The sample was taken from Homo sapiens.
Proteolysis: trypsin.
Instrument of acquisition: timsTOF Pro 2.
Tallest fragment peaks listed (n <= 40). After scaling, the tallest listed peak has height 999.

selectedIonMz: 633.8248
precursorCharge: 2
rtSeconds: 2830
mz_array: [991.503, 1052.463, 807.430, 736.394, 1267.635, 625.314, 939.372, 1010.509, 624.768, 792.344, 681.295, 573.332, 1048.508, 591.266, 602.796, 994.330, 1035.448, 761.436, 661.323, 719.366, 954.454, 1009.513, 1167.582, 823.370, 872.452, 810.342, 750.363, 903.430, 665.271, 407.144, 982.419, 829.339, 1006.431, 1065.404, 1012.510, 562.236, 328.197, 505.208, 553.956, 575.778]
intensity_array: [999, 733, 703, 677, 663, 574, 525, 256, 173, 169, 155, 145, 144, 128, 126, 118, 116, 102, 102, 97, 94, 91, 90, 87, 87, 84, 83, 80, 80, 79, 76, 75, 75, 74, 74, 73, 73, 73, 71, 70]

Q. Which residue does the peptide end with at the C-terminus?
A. That is lysine (K).

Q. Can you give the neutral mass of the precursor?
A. Computed: 1265.635 Da. Method: (m/z − 1.00728) × 2.

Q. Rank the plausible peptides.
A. VGTW(ox)AYNLQAK
Chance of being right: 90%

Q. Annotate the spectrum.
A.
ion	m/z
y3-H2O+	328.197
y5+	573.332
y10-NH3++	575.778
parent-NH3++	625.314
y6-NH3+	719.366
y6+	736.394
y7+	807.430
b8-H2O+	903.430
y8+	1009.513
y10+	1167.582